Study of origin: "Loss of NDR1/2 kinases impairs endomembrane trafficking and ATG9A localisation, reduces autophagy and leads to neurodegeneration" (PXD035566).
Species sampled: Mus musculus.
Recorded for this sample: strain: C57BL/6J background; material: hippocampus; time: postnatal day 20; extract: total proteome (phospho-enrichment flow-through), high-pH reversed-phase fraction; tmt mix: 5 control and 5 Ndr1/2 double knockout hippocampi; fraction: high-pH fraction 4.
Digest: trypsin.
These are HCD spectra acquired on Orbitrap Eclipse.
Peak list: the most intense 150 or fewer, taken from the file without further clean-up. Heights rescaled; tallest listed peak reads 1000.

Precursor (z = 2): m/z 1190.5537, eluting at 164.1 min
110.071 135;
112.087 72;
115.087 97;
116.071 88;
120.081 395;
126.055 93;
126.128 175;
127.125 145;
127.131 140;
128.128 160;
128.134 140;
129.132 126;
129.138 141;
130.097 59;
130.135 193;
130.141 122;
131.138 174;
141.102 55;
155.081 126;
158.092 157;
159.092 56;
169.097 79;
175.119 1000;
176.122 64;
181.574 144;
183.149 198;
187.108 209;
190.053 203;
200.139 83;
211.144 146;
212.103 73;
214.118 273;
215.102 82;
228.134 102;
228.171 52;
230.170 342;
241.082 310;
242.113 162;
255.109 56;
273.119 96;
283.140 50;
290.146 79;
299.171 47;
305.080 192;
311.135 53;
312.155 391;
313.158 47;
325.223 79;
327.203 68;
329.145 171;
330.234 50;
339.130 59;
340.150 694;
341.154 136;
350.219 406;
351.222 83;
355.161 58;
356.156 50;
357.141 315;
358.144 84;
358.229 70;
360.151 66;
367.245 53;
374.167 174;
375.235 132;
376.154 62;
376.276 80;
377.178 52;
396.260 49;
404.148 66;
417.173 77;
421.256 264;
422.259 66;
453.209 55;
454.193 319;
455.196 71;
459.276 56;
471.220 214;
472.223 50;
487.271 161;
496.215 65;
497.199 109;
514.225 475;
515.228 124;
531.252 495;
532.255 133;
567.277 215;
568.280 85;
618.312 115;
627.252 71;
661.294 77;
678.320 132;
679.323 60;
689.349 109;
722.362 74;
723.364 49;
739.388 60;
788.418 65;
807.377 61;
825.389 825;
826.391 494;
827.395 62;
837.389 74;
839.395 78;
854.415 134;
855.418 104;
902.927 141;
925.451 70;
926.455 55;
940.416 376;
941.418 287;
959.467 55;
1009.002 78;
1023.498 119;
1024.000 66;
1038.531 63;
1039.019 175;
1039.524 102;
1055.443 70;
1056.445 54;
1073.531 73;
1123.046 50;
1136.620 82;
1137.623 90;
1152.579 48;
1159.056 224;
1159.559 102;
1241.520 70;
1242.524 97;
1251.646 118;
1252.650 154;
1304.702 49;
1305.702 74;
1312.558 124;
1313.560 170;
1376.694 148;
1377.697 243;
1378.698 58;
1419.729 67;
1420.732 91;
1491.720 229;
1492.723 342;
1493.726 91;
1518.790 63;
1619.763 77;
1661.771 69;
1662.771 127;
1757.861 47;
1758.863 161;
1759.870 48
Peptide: [Acetyl]-M[Oxidation]DVNLAPLRAWDDFFPGSDR, 99%
PTMs: acetylation on the N-terminus and oxidation on M1; Formula: C106H154N28O33S; Monoisotopic mass: 2379.0954 Da; Precursor mass error: -1.1 ppm; Share of listed intensity explained: 59%; Taxon: Mus musculus; Measured neutral mass: 2379.093 Da
Assigned peaks: 112.087 [immonium R-NH3], 120.081 [immonium F], 126.128 [tag reporter], 127.125 [tag reporter], 127.131 [tag reporter], 128.128 [tag reporter], 128.134 [tag reporter], 129.132 [tag reporter], 129.138 [tag reporter], 130.135 [tag reporter], 130.141 [tag reporter], 131.138 [tag reporter], 158.092 [y1-NH3], 159.092 [immonium W], 175.119 [y1], 176.122 [y1 isotope], 190.053 [b1], 241.082 [b2-CH4SO], 242.113 [PGS internal], 273.119 [y2-NH3], 290.146 [y2], 299.171 [NLA internal], 305.080 [b2], 327.203 [VNL internal], 329.145 [DVN internal], 340.150 [b3-CH4SO], 341.154 [b3-CH4SO isotope], 357.141 [PGSD internal], 358.144 [PGSD internal isotope], 360.151 [y3-NH3], 367.245 [PLR internal], 376.154 [a3], 377.178 [y3], 404.148 [b3], 417.173 [y4-NH3], 454.193 [b4-CH4SO], 455.196 [b4-CH4SO isotope], 514.225 [y5-NH3], 515.228 [y5-NH3 isotope], 531.252 [y5], 532.255 [y5 isotope], 567.277 [b5-CH4SO], 568.280 [b5-CH4SO isotope], 661.294 [y6-NH3], 678.320 [y6], 679.323 [y6 isotope], 739.388 [PLRAWD internal], 807.377 [y7-H2O], 825.389 [y7], 826.391 [y7 isotope], 827.395 [y7 2nd isotope], 940.416 [y8], 941.418 [y8 isotope], 1055.443 [y9], 1056.445 [y9 isotope], 1241.520 [y10], 1242.524 [y10 isotope], 1312.558 [y11], 1313.560 [y11 isotope], 1376.694 [b12-CH4SO], 1377.697 [b12-CH4SO isotope], 1378.698 [b12-CH4SO 2nd isotope], 1491.720 [b13-CH4SO], 1492.723 [b13-CH4SO isotope], 1493.726 [b13-CH4SO 2nd isotope], 1661.771 [y14-NH3], 1662.771 [y14-NH3 isotope]
Probable second peptide in the scan: [TMT6plex]-QEMAVC[Carbamidomethyl]PEQLSEFLDSLR, charge 2, m/z 1191.09; its peaks: 375.235 [y3], 487.271 [b2], 618.312 [b3], 689.349 [b4], 788.418 [b5]